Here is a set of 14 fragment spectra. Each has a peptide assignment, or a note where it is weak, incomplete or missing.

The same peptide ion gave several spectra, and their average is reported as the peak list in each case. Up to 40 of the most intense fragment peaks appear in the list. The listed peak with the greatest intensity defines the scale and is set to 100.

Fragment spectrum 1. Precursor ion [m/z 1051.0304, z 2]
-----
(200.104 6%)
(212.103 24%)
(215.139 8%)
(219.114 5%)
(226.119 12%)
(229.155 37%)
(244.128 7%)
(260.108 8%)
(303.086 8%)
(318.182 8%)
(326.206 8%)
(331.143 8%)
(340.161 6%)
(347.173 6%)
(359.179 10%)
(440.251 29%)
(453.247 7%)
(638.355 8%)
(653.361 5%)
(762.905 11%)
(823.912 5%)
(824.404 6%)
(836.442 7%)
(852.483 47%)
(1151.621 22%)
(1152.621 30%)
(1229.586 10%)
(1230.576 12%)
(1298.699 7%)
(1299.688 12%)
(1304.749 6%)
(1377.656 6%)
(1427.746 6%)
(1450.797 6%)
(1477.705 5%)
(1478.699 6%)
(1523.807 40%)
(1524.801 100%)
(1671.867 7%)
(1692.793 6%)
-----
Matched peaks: 1152.621 (y11), 1299.688 (y12), 1427.746 (y14), 1524.801 (y15), 762.905 (y15++), 1671.867 (y16), 836.442 (y16++), 359.179 (b3), 200.104 (int. QA), 212.103 (int. NP), 219.114 (int. AF), 226.119 (int. PGA), 260.108 (int. MQ), 331.143 (int. MQA), 347.173 (int. QAF)
Sequences that fit:
1) VMQAFPGAFPN(deam)AEVVGNPVR, 60%
2) VMQAFPGAFPNAEVVGN(deam)PVR, 30%
Protein match: UDP-N-acetylglucosamine--N-acetylmuramyl-(pentapeptide) pyrophosphoryl-undecaprenol N-acetylglucosamine transferase (murG, P17443); Location: 144-163

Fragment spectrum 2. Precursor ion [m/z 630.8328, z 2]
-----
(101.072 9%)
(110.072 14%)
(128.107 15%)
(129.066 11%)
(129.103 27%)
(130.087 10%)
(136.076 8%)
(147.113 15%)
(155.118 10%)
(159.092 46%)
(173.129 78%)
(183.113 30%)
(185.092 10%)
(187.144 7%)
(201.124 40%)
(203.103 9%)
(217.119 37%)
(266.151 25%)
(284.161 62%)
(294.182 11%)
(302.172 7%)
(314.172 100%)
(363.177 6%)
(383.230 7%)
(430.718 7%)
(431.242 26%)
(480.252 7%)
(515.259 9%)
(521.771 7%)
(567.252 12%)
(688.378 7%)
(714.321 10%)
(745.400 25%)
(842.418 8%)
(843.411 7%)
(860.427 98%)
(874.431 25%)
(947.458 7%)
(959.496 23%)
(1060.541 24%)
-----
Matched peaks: 147.113 (y1), 294.182 (y2), 431.242 (y3), 688.378 (y6), 745.400 (y7), 860.427 (y8), 430.718 (y8++), 959.496 (y9), 480.252 (y9++), 1060.541 (y10), 201.124 (b2), 302.172 (b3), 129.103 (y1-H2O), 130.087 (y1-NH3), 842.418 (y8-H2O), 521.771 (y10-H2O++), 183.113 (b2-H2O), 284.161 (b3-H2O), 383.230 (b4-H2O), 173.129 (a2), 185.092 (int. TT-H2O), 203.103 (int. TT), 110.072 (imm. H), 843.411 (y8-H2O M+1)
Sequences that fit:
1) VTTVN(deam)GGTVHFK, 99%
Theoretical neutral mass: 1259.6510 Da; Order not fixed by the main ion series: V1-T2, G7-V9

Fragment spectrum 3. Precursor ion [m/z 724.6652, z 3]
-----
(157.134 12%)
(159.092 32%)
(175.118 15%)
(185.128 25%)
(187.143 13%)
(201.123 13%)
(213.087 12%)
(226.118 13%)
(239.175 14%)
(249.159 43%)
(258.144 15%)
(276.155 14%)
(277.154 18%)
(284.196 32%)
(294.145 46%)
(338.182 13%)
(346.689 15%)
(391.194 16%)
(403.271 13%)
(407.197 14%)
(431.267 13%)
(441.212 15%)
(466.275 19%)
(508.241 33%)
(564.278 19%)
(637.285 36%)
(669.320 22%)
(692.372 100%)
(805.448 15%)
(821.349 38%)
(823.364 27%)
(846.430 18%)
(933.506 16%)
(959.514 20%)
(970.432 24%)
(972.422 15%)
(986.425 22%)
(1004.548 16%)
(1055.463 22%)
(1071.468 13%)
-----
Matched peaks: 276.155 (y2), 407.197 (y3), 508.241 (y4), 637.285 (y5), 823.364 (y6), 970.432 (y7), 258.144 (y2-H2O), 1071.468 (b10-H2O), 159.092 (imm. W)
Sequences that fit:
1) VAMHM(ox)VSSETLFWETMEK, 45%
2) VAM(ox)HMVSSETLFWETMEK, 40%
3) other, 15%
Protein match: ATP phosphoribosyltransferase (hisG, P60757); Location: 263-280

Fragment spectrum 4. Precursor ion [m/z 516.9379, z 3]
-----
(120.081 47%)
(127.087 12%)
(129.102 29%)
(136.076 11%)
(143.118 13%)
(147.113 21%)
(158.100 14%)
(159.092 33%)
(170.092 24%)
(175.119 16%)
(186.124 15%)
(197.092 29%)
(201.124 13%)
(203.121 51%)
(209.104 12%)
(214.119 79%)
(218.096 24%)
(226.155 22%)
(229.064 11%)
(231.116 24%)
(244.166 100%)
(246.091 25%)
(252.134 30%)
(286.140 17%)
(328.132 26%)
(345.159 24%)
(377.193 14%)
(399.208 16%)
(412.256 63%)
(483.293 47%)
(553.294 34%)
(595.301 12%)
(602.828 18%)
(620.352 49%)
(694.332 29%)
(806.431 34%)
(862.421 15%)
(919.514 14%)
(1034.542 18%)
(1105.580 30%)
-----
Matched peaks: 147.113 (y1), 244.166 (y2), 412.256 (y4), 483.293 (y5), 620.352 (y6), 806.431 (y7), 919.514 (y8), 1034.542 (y9), 1105.580 (y10), 553.294 (y10++), 602.828 (y11++), 214.119 (b2), 345.159 (b3), 129.102 (y1-H2O), 226.155 (y2-H2O), 197.092 (b2-NH3), 328.132 (b3-NH3), 186.124 (a2), 203.121 (int. MV-CO), 209.104 (int. HA), 218.096 (int. NM-CO), 231.116 (int. MV), 246.091 (int. NM), 286.140 (int. VAD), 377.193 (int. HAPA), 159.092 (imm. W)
Sequences that fit:
1) VNMVADLWHAPAPK, 99%
Theoretical neutral mass: 1547.7919 Da; Order not fixed by the main ion series: V1-N2, P11-A12

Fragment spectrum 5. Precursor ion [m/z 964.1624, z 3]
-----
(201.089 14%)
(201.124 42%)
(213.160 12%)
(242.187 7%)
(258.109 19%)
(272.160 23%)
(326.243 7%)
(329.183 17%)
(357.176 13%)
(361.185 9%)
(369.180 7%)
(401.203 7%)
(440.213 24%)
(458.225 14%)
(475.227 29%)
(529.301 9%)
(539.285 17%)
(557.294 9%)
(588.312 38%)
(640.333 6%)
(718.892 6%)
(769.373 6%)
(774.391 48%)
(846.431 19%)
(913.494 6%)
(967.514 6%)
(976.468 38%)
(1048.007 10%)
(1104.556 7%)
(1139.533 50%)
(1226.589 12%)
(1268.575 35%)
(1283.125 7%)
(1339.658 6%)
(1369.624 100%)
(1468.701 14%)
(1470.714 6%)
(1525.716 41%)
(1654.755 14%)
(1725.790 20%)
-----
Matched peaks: 1048.007 (y18++), 1104.556 (y19++), 1226.589 (y21++), 1283.125 (y22++), 1339.658 (y23++), 213.160 (b2), 326.243 (b3), 539.285 (y4-NH3)
Sequences that fit:
1) VLLLDEITSALDESNKHNVNEMIHR, 60%
2) other, 40%

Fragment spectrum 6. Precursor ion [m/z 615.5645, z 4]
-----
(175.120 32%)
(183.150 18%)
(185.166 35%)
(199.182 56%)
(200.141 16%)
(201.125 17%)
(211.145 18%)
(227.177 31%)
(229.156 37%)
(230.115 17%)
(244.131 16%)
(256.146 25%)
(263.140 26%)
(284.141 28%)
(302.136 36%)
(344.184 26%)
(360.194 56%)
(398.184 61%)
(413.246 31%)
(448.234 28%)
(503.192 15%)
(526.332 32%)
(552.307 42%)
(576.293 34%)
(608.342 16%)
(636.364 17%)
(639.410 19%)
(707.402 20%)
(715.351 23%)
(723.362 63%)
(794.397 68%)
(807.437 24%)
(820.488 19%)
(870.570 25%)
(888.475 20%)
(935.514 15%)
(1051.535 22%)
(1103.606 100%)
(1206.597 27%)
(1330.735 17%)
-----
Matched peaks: 175.120 (y1), 636.364 (y4), 707.402 (y5), 820.488 (y6), 935.514 (y7), 1103.606 (y9), 552.307 (y9++), 1330.735 (y11), 807.437 (y13++), 715.351 (b7), 185.166 (a2), 398.184 (int. PWN)
Sequences that fit:
1) VIGMENAMPWNLPADLAWFKR, 90%
Theoretical neutral mass: 2458.2290 Da; Protein match: Dihydrofolate reductase (folA, P0ABQ4); Location: 13-33; Order not fixed by the main ion series: V1-A7, P9-W10, N11-L12, P13-A14, W18-K20

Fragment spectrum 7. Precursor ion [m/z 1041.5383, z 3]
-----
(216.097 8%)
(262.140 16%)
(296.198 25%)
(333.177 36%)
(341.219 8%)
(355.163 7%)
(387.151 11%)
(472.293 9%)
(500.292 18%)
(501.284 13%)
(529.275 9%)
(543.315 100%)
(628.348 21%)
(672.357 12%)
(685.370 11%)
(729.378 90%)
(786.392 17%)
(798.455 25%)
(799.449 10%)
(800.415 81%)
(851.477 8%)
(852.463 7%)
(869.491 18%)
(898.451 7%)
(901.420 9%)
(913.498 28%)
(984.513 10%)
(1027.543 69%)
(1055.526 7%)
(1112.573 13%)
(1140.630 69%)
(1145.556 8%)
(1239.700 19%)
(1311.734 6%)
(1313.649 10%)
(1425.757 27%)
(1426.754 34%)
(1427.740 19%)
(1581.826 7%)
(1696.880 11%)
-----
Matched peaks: 262.140 (y2), 333.177 (y3), 543.315 (y5), 672.357 (y6), 729.378 (y7), 800.415 (y8), 913.498 (y9), 1027.543 (y10), 1140.630 (y11), 1239.700 (y12), 1425.757 (y14), 1696.880 (y17), 500.292 (b4), 628.348 (b5), 685.370 (b6), 798.455 (b7), 869.491 (b8), 984.513 (b9), 1112.573 (b10), 1313.649 (b12), 296.198 (b3-H2O), 851.477 (b8-H2O), 852.463 (b8-NH3), 472.293 (a4), 216.097 (int. QS), 341.219 (int. INL), 355.163 (int. AGEP), 387.151 (int. N(deam)GVD), 529.275 (int. TLWQ), 799.449 (b7 M+1), 1426.754 (y14 M+1), 1427.740 (y14 M+2)
Sequences that fit:
1) VTLWQGLADQSNLN(deam)GVDAVINLAGEPIADK, 98%
Theoretical neutral mass: 3121.5932 Da; Protein match: Epimerase family protein YfcH (yfcH, P77775); Location: 45-74; Order not fixed by the main ion series: V1-W4, S11-N12, N14-V16, D17-A18, P26-I27, D29-K30

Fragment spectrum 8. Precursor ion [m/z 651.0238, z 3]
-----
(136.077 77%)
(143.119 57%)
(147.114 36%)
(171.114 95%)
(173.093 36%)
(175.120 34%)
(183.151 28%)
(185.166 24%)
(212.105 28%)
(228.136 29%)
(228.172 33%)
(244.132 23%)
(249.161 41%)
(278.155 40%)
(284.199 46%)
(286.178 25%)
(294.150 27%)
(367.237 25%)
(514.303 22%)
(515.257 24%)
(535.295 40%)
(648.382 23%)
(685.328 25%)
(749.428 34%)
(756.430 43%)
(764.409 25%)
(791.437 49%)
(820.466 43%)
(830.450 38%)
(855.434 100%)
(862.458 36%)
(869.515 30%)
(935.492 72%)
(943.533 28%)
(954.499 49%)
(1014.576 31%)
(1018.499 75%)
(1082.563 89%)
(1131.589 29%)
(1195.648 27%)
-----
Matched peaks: 147.114 (y1), 278.155 (y2), 535.295 (y4), 648.382 (y5), 749.428 (y6), 820.466 (y7), 935.492 (y8), 1082.563 (y9), 1195.648 (y10), 862.458 (y16++), 228.172 (b2), 756.430 (b8), 869.515 (b9), 286.178 (int. ATI)
Sequences that fit:
1) VKATGLDALFDATIKEMK, 99%
Theoretical neutral mass: 1950.0496 Da; Protein match: Phosphopentomutase (deoB, P0A6K6); Location: 273-290; Order not fixed by the main ion series: V1-K2, A3-A8, K15-E16

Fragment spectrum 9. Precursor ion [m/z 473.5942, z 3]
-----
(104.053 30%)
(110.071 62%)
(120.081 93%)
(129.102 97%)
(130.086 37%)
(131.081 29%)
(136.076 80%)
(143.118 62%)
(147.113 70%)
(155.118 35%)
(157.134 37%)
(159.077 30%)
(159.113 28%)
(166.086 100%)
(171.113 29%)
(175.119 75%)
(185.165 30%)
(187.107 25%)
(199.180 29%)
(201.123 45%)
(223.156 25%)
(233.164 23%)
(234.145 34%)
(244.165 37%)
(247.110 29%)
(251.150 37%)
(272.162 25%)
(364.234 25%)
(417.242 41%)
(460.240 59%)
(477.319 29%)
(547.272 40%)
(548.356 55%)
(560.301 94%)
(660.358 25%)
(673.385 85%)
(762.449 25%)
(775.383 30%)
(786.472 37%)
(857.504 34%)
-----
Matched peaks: 147.113 (y1), 244.165 (y2), 560.301 (y4), 673.385 (y5), 786.472 (y6), 857.504 (y7), 660.358 (y11++), 247.110 (b2), 129.102 (y1-H2O), 130.086 (y1-NH3), 104.053 (imm. M)
Sequences that fit:
1) VM(ox)IAMALLC(cam)RPK, 90%
2) VMIAM(ox)ALLC(cam)RPK, 10%
Theoretical neutral mass: 1417.7608 Da; Protein match: Oligopeptide transport ATP-binding protein OppD (oppD, P76027); Location: 177-188; Order not fixed by the main ion series: I3-M5, C9-R10

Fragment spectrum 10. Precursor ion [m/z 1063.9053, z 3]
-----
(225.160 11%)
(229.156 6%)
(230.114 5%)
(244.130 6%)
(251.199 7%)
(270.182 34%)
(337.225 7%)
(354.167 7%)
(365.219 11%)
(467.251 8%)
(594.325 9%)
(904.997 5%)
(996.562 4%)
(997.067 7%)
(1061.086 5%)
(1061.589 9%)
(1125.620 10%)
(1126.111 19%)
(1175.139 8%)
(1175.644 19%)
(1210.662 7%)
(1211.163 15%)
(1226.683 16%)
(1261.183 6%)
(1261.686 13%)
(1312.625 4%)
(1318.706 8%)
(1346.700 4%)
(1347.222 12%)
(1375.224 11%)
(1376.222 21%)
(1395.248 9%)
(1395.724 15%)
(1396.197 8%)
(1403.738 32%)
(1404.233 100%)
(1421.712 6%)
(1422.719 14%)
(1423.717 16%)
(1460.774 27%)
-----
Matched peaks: 904.997 (y15++), 997.067 (y17++), 1061.589 (y18++), 1126.111 (y19++), 1175.644 (y20++), 1211.163 (y21++), 1261.686 (y22++), 1318.706 (y23++), 1347.222 (y24++), 1404.233 (y26++), 1460.774 (y27++), 270.182 (b3), 1395.248 (y26-H2O++), 1395.724 (y26-NH3++)
Sequences that fit:
1) VAVIGGGNTAVEEALYLSN(deam)IASEVHLIHRR, 70%
2) VAVIGGGN(deam)TAVEEALYLSNIASEVHLIHRR, 20%
Protein match: Thioredoxin reductase (trxB, P0A9P4); Location: 149-178

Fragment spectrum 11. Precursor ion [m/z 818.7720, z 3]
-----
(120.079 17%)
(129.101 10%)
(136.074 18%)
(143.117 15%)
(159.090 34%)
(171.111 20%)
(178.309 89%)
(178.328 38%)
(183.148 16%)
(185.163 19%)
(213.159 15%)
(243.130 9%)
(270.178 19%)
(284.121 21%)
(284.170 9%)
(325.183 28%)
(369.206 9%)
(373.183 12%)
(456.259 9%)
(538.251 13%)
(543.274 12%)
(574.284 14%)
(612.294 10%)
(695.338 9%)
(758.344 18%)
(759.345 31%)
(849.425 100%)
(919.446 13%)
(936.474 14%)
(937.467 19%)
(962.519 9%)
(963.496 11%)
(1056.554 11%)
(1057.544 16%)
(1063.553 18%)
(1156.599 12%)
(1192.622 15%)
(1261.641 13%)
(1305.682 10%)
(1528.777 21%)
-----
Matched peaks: 538.251 (y4), 849.425 (y7), 962.519 (y8), 1063.553 (y9), 1192.622 (y10), 1305.682 (y11), 213.159 (b2), 129.101 (y1-H2O), 1528.777 (y13-H2O), 185.163 (a2), 574.284 (int. PTLFD), 612.294 (int. PDGTLQ), 120.079 (imm. F)
Sequences that fit:
1) VIPLN(deam)PDGTLQLETLPTLFDEK, 90%
Theoretical neutral mass: 2453.2941 Da; Protein match: Cysteine desulfurase (sufS, P77444); Location: 143-164; Order not fixed by the main ion series: V1-I2, P3-Q11, P16-L18, F19-K22

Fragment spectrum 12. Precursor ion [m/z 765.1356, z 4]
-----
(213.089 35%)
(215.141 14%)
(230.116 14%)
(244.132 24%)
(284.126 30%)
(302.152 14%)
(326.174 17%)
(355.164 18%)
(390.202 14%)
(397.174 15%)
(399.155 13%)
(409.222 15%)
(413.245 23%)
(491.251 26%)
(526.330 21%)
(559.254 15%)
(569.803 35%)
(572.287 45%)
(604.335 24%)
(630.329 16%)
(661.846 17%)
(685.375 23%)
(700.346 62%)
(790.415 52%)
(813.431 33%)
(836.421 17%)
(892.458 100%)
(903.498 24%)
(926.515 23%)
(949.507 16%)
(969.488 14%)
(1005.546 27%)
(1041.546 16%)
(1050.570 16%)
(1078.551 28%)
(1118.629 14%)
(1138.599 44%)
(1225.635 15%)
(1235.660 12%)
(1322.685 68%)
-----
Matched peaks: 409.222 (y3), 572.287 (y4), 700.346 (y5), 813.431 (y6), 926.515 (y7), 1041.546 (y8), 1138.599 (y9), 569.803 (y9++), 1225.635 (y10), 1322.685 (y11), 661.846 (y11++), 836.421 (b8), 949.507 (b9), 1078.551 (b10), 244.132 (a3), 213.089 (int. PD), 284.126 (int. PDA), 326.174 (int. PDL), 355.164 (int. PDAA), 397.174 (int. PSPD), 559.254 (int. PDAAFG)
Sequences that fit:
1) VGDKTTFSLEPDAAFGVPSPDLIQYFSR, 90%
Theoretical neutral mass: 3056.5131 Da; Protein match: FKBP-type 16 kDa peptidyl-prolyl cis-trans isomerase (fkpB, P0AEM0); Location: 57-84; Order not fixed by the main ion series: V1-S8, P11-V17, F26-R28

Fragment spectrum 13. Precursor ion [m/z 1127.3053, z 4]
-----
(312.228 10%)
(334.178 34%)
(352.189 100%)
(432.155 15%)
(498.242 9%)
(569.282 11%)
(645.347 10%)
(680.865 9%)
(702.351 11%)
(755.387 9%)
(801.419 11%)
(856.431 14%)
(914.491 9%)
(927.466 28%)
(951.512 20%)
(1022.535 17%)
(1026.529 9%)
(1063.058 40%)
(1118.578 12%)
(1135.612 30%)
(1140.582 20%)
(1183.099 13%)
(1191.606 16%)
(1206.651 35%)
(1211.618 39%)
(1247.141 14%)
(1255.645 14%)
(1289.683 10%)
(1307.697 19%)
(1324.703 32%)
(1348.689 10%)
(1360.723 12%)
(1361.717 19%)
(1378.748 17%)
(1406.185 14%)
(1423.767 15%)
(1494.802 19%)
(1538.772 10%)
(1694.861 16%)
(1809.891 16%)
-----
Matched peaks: 498.242 (y4), 569.282 (y5), 755.387 (y7), 856.431 (y8), 927.466 (y9), 1026.529 (y10), 1140.582 (y11), 1211.618 (y12), 1324.703 (y13), 1423.767 (y14), 1494.802 (y15), 1063.058 (y20++), 1191.606 (y22++), 312.228 (b3), 1022.535 (b11), 1135.612 (b12), 1206.651 (b13), 1307.697 (b14), 1378.748 (b15), 1538.772 (b16), 1694.861 (b18), 1809.891 (b19), 1118.578 (y21-H2O++), 1183.099 (y22-NH3++), 1247.141 (y23-H2O++), 1289.683 (b14-H2O), 645.347 (b14-H2O++), 1360.723 (b15-H2O), 680.865 (b15-H2O++), 432.155 (int. C(cam)GVD), 702.351 (int. PYEQLA), 1361.717 (b15-H2O M+1)
Sequences that fit:
1) VLVAADGTHSALATAC(cam)GVDWQ(deam)QEPYEQLAVIANVATSVAHEGR, 75%
2) VLVAADGTHSALATAC(cam)GVDWQQ(deam)EPYEQLAVIANVATSVAHEGR, 25%
Protein match: 2-octaprenyl-6-methoxyphenol hydroxylase (ubiH, P25534); Location: 157-199

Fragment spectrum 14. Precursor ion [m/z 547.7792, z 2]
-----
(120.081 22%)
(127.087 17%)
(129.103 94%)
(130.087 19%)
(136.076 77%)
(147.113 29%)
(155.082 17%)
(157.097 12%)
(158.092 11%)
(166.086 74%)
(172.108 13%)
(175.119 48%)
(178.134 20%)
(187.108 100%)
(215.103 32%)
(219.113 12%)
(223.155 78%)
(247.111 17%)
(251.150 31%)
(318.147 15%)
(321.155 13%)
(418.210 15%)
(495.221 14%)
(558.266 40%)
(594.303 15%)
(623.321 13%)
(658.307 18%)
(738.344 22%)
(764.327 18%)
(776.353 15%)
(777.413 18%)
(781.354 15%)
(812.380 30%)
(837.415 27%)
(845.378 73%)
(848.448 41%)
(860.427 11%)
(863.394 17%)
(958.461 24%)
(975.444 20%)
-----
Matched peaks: 147.113 (y1), 777.413 (y8), 848.448 (y9), 247.111 (b2), 318.147 (b3), 129.103 (y1-H2O), 130.087 (y1-NH3), 219.113 (a2)
Sequences that fit:
1) VM(ox)ANSAASSLK, 90%
Theoretical neutral mass: 1093.5438 Da; Protein match: Betaine aldehyde dehydrogenase (betB, P17445); Location: 237-247; Order not fixed by the main ion series: V1-M2, N4-L10

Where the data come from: The origin of the sample is Escherichia coli. Note that fragmentation was by HCD.